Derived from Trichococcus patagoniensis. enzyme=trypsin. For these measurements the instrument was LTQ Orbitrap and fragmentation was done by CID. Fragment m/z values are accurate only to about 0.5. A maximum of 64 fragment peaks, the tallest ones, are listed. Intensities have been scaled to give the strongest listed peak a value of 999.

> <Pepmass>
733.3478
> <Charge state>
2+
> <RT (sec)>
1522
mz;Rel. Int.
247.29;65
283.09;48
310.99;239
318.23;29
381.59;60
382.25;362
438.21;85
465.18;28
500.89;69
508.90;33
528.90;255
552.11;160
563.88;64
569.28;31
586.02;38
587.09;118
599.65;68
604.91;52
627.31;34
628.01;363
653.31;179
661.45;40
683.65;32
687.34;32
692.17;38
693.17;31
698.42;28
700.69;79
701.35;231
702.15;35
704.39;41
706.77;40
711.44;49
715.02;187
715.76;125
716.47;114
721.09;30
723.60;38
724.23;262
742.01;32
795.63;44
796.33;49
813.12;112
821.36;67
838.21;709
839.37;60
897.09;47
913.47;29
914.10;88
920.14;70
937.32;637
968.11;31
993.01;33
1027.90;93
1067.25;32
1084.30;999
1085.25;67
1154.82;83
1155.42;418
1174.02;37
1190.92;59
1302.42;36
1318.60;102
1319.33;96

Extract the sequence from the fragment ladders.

The precursor m/z of 733.3478 at charge 2+ translates to a neutral mass of 1464.681 Da.

y series | from C-terminus | start H2O + H+ (19.018):
y(n) 438.21: +419.19 = residues left unassigned
y(n) 552.11: +113.90 = N
y(n) 653.31: +101.20 = T
y(n) 838.21: +184.90 = maybe A + N, or G + K/Q; order not shown
y(n) 937.32: +99.11 = V
y(n) 1084.30: +146.98 = F
y(n) 1155.42: +71.12 = A
y(n) 1318.60: +163.18 = Y
From the last y ion to the intact peptide (MH+): 147.09 = maybe F, or M(+15.99)

Reading the b ions from the N-terminus, with a proton (1.007) as the start:
b2 310.99: +309.98 = maybe F + Y, or M(+15.99) + Y; order not shown
b3 382.25: +71.26 = A
b4 528.90: +146.65 = F
b5 628.01: +99.11 = V
b6 742.01: +114.00 = N
b7 813.12: +71.11 = A
b8 914.10: +100.98 = T
b(n) 1319.33: +405.23 = residues left unassigned
Difference between MH+ less water and the last b ion: 128.35 = K/Q

Given the precursor mass, the b ion at 1319.33 and the y ion at 438.21 break bonds that are 290.84 apart: maybe C(+57.02) + M, or K/Q + Y; order not shown

These singly charged ions give only part of the sequence: <gap 147.09>YAFVNATN<gap 290.84>(K/Q).

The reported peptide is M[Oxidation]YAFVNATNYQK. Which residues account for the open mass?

M[Oxidation] accounts for the 147.09 gap (calc. 147.035).
YQ accounts for the 290.84 gap (calc. 291.122).
Peptide mass: 1464.671 Da (calculated).

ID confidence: 99%
Matched peaks:
1084.30: y9
838.21: y7
937.32: y8
1155.42: y10
628.01: b5
382.25: b3
528.90: b4
310.99: b2
653.31: y5
552.11: y4
813.12: b7
1318.60: y11
1319.33: b11
914.10: b8
438.21: y3
821.36: y7-NH3
1085.25: y9 M+1
839.37: y7 M+1
796.33: b7-NH3
283.09: a2
897.09: b8-NH3
1302.42: b11-NH3
742.01: b6